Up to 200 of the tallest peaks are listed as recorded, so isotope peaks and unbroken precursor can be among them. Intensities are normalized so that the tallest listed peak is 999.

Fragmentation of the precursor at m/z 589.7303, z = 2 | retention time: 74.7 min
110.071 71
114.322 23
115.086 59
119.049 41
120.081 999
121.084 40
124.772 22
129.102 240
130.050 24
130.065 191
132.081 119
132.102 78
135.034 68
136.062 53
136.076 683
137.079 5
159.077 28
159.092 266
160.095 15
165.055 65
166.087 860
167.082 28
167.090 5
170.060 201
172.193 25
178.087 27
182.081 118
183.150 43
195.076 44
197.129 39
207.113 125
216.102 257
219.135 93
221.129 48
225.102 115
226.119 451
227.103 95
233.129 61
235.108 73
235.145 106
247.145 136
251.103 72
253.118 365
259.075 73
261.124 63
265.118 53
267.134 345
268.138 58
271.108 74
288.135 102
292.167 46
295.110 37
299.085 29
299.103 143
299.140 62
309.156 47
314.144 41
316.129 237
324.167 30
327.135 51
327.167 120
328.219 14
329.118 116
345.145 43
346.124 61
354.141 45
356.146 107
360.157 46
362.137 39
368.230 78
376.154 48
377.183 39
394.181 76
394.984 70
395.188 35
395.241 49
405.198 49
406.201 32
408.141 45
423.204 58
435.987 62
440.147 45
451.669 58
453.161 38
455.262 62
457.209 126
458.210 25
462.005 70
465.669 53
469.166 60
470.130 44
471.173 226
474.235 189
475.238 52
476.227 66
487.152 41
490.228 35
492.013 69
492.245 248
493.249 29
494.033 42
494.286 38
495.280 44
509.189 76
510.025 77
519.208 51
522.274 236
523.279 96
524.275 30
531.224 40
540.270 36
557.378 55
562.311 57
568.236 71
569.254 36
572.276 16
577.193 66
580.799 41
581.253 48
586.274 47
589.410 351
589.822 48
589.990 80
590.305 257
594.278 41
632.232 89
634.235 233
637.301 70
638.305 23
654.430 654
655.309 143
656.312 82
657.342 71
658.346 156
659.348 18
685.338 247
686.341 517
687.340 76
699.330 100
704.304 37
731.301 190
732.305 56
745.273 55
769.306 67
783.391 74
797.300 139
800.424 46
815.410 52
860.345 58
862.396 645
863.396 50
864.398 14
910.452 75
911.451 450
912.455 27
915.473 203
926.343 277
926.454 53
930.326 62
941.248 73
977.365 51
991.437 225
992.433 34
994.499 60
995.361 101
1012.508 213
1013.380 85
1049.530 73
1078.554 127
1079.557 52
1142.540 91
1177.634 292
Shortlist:
1) YPEEDYESF, 99%
Chemical formula: C54H67N9O21
Theoretical neutral mass: 1177.4452 Da
Explained intensity: 23%
Protein: DENN domain-containing protein 4C (DENND4C, Q5VZ89)
Protein positions: 215-223
Observed mass: 1177.446 Da
Fragment assignments: immonium F = 120.081, immonium F isotope = 121.084, immonium Y = 136.076, immonium Y isotope = 137.079, y1 = 166.087, y1 isotope = 167.090, a2 = 233.129, y2-18 = 235.108, y2 = 253.118, b2 = 261.124, internal PEE = 356.146, internal EDY = 408.141, internal PEED = 471.173, b4 = 519.208, b5 = 634.235, a6 = 769.306, b6 = 797.300, b7 = 926.343, b8-18 = 995.361, b8 = 1013.380
Probable co-eluting peptide: KYMVYPQTF/2 at m/z 588.79, with y2 = 267.134, b2 = 292.167, b3 = 423.204, y4 = 492.245, b4 = 522.274, y5 = 655.309, b5 = 685.338, b7 = 910.452

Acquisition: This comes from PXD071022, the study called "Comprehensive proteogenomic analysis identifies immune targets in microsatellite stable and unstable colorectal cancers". The sample comes from Homo sapiens. Sample conditions: material: primary tumor tissue (large intestine); clinical group: colorectal adenocarcinoma; extract: HLA class I peptides (W6/32 immunoprecipitation). There was no protease digestion in this experiment. Spectra from Orbitrap Ascend.